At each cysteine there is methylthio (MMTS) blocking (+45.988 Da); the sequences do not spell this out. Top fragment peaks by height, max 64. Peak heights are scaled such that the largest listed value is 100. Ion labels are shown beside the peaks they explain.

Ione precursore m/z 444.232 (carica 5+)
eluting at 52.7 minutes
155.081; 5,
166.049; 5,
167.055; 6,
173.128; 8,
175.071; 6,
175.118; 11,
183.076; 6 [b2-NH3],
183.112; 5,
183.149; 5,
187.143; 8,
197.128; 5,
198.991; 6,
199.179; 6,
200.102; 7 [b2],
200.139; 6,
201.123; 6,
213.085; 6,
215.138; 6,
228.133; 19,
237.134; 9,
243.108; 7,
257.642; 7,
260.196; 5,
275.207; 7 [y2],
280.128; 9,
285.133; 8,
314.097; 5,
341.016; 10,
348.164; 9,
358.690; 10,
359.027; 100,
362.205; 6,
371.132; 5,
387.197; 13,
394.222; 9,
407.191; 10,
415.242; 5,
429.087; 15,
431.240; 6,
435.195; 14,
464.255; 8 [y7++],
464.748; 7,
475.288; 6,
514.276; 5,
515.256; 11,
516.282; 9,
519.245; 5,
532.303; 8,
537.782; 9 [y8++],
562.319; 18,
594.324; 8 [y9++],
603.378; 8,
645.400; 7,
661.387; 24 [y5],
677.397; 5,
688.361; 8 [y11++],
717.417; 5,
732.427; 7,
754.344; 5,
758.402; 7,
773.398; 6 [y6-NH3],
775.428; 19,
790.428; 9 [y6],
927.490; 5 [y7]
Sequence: AQVHPPPDSTLFHEEEKKK (confidence 90%)
Mods: none
Elemental formula: C99H153N27O31
Intensity explained: 16%
Backbone bonds with an ion: 8 of 18
From protein: Tricalbin-3 (TCB3, Q03640)
Residues: 6-24
Taxon: Saccharomyces cerevisiae
Measured neutral mass: 2216.124 Da

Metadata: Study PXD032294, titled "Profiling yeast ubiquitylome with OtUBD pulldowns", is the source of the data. This one is from Saccharomyces cerevisiae. Recorded for this sample: material: whole cell lysate, affinity pulldown eluate; medium: YPD; time: mid-exponential phase. Digestion: trypsin. Instrument of acquisition: Q Exactive.